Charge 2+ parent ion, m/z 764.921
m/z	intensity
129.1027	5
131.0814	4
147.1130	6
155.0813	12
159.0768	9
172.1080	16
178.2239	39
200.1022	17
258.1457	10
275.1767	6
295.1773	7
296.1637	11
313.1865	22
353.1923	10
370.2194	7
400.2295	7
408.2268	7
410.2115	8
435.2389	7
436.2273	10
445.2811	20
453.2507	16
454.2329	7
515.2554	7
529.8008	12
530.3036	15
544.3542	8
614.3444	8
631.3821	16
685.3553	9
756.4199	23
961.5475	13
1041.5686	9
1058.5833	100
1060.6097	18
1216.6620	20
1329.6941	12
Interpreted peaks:
147.1130 → y1 +K
275.1767 → y2 +Q
445.2811 → y4 +AV
544.3542 → y5 +V
631.3821 → y6 +S
961.5475 → y10
1058.5833 → y11 +P
529.8008 → y11++
1216.6620 → y13 +GT
200.1022 → b2 +QA
313.1865 → b3 +L
129.1027 → y1-H2O
258.1457 → y2-NH3
614.3444 → y6-NH3
400.2295 → y8-H2O++
1041.5686 → y11-NH3
295.1773 → b3-H2O
296.1637 → b3-NH3
453.2507 → b5-H2O
454.2329 → b5-NH3
172.1080 → a2
756.4199 → prec-NH3++
131.0814 → internal GT-CO
155.0813 → internal PG
159.0768 → internal GT
530.3036 → y11++ iso1
Proposed peptide: QALGTPGSSVSVAVQK 99%
Modified residues: none; Matched intensity: 75%; Measured neutral mass: 1527.827 Da

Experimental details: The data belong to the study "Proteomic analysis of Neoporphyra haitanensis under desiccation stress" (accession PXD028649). Source organism: Pyropia haitanensis. Experimental condition: material: thalli; treatment: hydrated (control). The digest was prepared with trypsin. The fragmentation method was HCD, and the measurements were made on Orbitrap Fusion Lumos.